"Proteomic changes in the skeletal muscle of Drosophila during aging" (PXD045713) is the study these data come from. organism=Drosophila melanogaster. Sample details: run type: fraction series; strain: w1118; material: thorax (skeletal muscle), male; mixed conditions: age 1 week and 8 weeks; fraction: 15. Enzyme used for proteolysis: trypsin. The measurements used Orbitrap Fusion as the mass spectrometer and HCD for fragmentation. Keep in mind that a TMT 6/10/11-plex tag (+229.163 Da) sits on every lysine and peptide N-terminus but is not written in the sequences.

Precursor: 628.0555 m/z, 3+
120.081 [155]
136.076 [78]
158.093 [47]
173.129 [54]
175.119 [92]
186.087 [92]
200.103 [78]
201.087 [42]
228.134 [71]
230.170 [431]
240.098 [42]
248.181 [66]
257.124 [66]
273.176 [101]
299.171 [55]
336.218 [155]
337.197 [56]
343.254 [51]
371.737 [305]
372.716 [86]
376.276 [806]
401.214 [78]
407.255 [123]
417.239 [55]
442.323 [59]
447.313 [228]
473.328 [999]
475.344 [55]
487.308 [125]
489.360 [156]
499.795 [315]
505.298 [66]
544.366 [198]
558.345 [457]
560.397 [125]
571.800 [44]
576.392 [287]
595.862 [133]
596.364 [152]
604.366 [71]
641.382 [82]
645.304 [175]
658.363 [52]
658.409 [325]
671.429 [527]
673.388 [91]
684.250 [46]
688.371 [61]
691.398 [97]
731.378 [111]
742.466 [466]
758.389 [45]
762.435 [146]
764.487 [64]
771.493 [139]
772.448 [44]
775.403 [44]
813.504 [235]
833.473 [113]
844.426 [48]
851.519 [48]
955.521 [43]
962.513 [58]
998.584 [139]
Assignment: SVAALAAQGLLNAPK
Chance of being right: 0.99
Calculated mass: 1881.1453 Da | Error: -0.3 ppm | Backbone bonds with an ion: 11 of 14 | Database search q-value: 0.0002 | From protein: Neuropeptide-like 1 (Nplp1, Q9W0W6) | Protein positions: 102-116 | Measured neutral mass: 1881.145 Da | Order not fixed by the main ion series: S1-A3, Q8-G9
Peak assignments:
* 158.093 = internal QG-CO
* 186.087 = internal QG
* 200.103 = internal AQ
* 228.134 = internal LN
* 230.170 = tag ion
* 257.124 = internal AQG
* 299.171 = internal QGL
* 376.276 = y1
* 473.328 = y2
* 487.308 = b3
* 544.366 = y3
* 558.345 = b4
* 641.382 = y4-NH3
* 658.409 = y4
* 671.429 = b5
* 742.466 = b6
* 771.493 = y5
* 813.504 = b7
* 998.584 = b9